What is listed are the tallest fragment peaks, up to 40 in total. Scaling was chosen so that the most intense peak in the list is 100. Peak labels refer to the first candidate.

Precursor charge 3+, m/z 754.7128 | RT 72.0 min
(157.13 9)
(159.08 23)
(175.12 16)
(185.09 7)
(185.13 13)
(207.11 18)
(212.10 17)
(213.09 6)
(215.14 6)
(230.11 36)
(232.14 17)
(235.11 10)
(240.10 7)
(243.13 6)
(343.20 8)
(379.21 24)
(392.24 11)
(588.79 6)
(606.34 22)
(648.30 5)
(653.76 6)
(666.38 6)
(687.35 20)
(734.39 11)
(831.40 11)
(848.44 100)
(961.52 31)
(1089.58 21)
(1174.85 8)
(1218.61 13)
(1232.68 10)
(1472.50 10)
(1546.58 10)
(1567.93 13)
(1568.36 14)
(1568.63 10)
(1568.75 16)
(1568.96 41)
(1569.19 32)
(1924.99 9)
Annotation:
* 175.12 = y1
* 232.14 = y2
* 379.21 = y3
* 606.34 = y5
* 734.39 = y6
* 848.44 = y7
* 961.52 = y8
* 1089.58 = y9
* 1218.61 = y10
* 159.08 = b2
* 230.11 = b3
* 343.20 = b4
* 831.40 = y7-NH3
* 212.10 = b3-H2O
* 157.13 = AI-CO internal
* 185.13 = AI internal
* 215.14 = TL internal
* 243.13 = LE internal
Best candidate: SAAIQTEETLEQINQNIFGR (prob. 90%)
Modified residues: none | Precursor error: -5.4 ppm | Share of listed intensity explained: 58% | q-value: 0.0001

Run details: organism=Schistosoma mansoni. Sample details: material: esophageal fragment; time: adult, 45 days after mouse infection. The protease used was trypsin.